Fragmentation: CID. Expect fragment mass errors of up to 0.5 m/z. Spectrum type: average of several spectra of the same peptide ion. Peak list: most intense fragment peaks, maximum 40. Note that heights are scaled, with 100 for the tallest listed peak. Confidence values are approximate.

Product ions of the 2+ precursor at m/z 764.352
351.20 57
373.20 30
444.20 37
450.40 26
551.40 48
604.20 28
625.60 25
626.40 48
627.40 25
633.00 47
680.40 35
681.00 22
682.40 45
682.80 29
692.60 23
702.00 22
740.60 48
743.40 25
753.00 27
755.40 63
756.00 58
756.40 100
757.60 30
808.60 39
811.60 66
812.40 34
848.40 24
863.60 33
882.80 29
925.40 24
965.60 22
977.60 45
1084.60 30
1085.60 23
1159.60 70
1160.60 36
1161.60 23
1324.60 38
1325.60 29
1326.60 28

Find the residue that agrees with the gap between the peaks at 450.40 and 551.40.
The distance between the peaks is 101.00, which fits the residue mass of threonine (T), 101.05.

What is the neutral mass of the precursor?
M = (m/z − 1.00728) × 2 = 1526.689 Da.

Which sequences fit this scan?
Q(pyro)FNAC(cam)IMETVFGK - firm, 99%

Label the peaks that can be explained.
m/z 351.20: y3
m/z 373.20: b3
m/z 444.20: b4
m/z 450.40: y4
m/z 551.40: y5
m/z 604.20: b5
m/z 680.40: y6
m/z 755.40: precursor-H2O++
m/z 811.60: y7
m/z 812.40: y7 13C
m/z 848.40: b7
m/z 1084.60: y9
m/z 1085.60: y9 13C
m/z 1324.60: b11
m/z 1325.60: b11 13C